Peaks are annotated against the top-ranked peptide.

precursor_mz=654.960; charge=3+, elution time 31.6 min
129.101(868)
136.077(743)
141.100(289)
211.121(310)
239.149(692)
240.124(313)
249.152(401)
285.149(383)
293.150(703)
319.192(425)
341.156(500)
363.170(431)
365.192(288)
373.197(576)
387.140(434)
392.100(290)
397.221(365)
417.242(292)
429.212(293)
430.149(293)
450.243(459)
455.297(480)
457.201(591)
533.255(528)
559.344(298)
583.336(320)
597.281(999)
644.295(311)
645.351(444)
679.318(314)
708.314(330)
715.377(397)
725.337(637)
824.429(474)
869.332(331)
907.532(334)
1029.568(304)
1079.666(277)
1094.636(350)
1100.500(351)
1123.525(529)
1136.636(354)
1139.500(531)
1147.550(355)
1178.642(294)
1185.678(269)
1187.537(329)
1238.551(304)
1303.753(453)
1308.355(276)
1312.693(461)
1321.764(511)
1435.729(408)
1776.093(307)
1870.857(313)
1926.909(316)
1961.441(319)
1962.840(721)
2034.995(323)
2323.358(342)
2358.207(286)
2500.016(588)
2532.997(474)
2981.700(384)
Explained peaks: 597.281 y(5); 129.101 y(1)-H2O; 136.077 immonium Y; 725.337 y(6); 457.201 b(5); 1139.500 b(10); 824.429 y(7); 450.243 y(4); 363.170 y(6) 2+; 319.192 y(3); 1100.500 y(9); 708.314 y(6)-NH3; 1238.551 b(11); 429.212 a(5)
Candidate peptides:
* GDGQVNYEEFVQM[Oxidation]MTAK (prob. 85%)
* GDGQVNYEEFVQMM[Oxidation]TAK (prob. 5%)
Explained intensity: 28%; Cleavages seen: 7 of 16; Species: Homo sapiens; Observed mass: 1961.858 Da; Stretches of unproven order: G1-V5, N6-E8, E9-F10, T15-K17

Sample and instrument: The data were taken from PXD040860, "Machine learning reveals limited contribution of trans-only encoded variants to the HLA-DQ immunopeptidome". Species sampled: Homo sapiens. Conditions of this sample: run type: fraction series; strain: IHW09013; material: HLA-homozygous B lymphoblastoid cells; medium: RPMI with 15% fetal bovine serum and sodium pyruvate; extract: HLA-DQ-bound peptides (SPVL3 antibody affinity eluate); fraction: RP-HPLC fraction 26. No enzymatic digestion preceded the measurement of these peptides. Measurements were performed with TripleTOF 5600 as the instrument.